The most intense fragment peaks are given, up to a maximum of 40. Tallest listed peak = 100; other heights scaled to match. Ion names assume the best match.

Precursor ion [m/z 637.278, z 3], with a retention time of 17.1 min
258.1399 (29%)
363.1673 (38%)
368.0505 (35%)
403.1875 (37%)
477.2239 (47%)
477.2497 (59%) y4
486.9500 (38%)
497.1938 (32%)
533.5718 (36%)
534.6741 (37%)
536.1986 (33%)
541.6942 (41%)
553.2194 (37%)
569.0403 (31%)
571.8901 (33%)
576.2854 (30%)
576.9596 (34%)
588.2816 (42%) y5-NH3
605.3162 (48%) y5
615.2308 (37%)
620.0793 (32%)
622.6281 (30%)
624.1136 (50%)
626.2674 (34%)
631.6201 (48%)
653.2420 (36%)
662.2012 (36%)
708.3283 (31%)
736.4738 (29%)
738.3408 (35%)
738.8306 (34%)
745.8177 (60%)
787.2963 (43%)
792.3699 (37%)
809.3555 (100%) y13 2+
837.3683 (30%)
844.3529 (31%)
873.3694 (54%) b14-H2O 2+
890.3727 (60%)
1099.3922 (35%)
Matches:
* YEKPQ[Ammonia-loss]C[Carbamidomethyl]QSDWQC[Carbamidomethyl]LGK [15%]
* YEKPQC[Carbamidomethyl]Q[Ammonia-loss]SDWQC[Carbamidomethyl]LGK [15%]
* another sequence or form [70%]
The doubt is over which residue is modified.
Precursor neutral mass: 1908.812 Da

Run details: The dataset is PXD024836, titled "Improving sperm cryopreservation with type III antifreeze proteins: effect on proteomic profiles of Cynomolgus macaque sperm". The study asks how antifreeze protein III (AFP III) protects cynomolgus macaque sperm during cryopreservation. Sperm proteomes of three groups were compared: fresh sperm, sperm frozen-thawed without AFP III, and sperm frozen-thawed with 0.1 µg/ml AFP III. The sample: organism: Macaca fascicularis; material: sperm. Proteins were subjected to digestion with trypsin. Recorded on timsTOF Pro.